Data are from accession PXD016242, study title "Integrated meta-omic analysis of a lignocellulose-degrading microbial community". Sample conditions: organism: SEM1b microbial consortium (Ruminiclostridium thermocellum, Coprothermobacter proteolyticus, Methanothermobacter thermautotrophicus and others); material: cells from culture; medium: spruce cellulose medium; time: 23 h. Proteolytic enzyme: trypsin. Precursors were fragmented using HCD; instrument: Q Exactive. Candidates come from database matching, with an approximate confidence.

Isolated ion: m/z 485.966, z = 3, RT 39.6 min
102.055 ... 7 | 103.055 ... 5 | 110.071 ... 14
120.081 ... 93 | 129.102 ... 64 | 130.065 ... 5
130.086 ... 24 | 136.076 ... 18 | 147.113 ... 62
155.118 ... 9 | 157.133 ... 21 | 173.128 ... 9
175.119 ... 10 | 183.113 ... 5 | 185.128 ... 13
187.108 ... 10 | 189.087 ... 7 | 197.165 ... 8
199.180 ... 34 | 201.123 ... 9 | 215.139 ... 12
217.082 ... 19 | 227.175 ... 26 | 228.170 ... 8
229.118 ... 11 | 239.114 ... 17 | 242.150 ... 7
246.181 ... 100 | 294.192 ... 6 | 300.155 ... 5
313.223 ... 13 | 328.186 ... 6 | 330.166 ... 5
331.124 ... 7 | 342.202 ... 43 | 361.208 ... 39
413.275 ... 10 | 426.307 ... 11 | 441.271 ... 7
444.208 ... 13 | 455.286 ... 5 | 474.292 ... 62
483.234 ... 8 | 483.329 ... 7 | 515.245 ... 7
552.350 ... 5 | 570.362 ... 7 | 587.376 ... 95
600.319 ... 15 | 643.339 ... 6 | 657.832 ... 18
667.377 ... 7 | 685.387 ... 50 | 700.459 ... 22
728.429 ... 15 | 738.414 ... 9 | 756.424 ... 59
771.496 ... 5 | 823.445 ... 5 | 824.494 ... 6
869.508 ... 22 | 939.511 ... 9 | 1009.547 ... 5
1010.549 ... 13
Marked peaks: y1 147.113 | y2 246.181 | y3 361.208 | y4 474.292 | y5 587.376 | y5++ 294.192 | y6 700.459 | y7 771.496 | b3 313.223 | b4 426.307 | b5 483.329 | b6 570.362 | b7 685.387 | b8 756.424 | b9 869.508 | y1-H2O 129.102 | y1-NH3 130.086 | y2-H2O 228.170 | b6-H2O 552.350 | b7-H2O 667.377 | b8-H2O 738.414 | a8 728.429 | internal LA-CO 157.133 | internal LA 185.128 | internal II-CO 199.180 | internal LD-CO 201.123 | internal II 227.175 | internal LD 229.118 | internal AIG 242.150 | internal N[+0.9840]AI 300.155 | internal LDV 328.186 | internal GSN[+0.9840]A 331.124 | internal ILD 342.202 | internal ILDV 441.271 | internal IILD 455.286
Suggested sequence: KLAIGSN[+0.9840]AIILDVK
Match confidence: secure, 99%
Other contenders: none close
Chemical formula: C66H118N16O20 | Theoretical neutral mass: 1454.8708 Da | Explained intensity: 71% | Cleavages seen: 11 of 13 | Source protein: Pyrimidine-nucleoside phosphorylase (SAMN05660923_02551, A0A1H3CU02) | Position in protein: 188-201 | Measured neutral mass: 1454.876 Da